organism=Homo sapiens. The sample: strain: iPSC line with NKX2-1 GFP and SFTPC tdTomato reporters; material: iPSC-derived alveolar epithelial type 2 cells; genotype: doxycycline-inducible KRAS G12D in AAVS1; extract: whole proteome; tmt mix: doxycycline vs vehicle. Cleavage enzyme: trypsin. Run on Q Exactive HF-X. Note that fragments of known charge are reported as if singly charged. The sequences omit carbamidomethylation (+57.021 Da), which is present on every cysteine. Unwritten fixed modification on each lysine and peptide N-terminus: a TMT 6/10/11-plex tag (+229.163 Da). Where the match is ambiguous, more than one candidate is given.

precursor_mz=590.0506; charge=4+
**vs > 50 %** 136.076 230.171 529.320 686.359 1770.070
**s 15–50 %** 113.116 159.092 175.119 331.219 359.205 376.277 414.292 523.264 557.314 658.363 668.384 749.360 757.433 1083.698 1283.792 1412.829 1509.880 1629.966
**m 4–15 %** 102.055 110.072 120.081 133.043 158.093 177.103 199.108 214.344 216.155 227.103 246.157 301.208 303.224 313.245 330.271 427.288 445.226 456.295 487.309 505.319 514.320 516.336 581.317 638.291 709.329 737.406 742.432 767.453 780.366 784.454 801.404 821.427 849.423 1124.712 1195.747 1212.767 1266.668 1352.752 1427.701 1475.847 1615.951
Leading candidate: ALDLDSSCKEAADGYQR (prob. 0.99)
Calculated monoisotopic mass: 2356.1735 Da
Matched intensity: 38%
Bonds covered: 10 of 16
Species: Homo sapiens
Order taken from the database: L4-D5, S6-C8, K9-E10, G14-Q16
What each peak is: y1 at 175.12, y4 at 523.26, y5 at 638.29, y6 at 709.33, y7 at 780.37, y9 at 1266.67, b1 at 301.21, b2 at 414.29, b3 at 529.32, b5 at 757.43, y1-NH3 at 158.09, Imm-E at 102.06, Imm-C(cam) at 133.04, Imm-Y at 136.08, whole tag at 230.17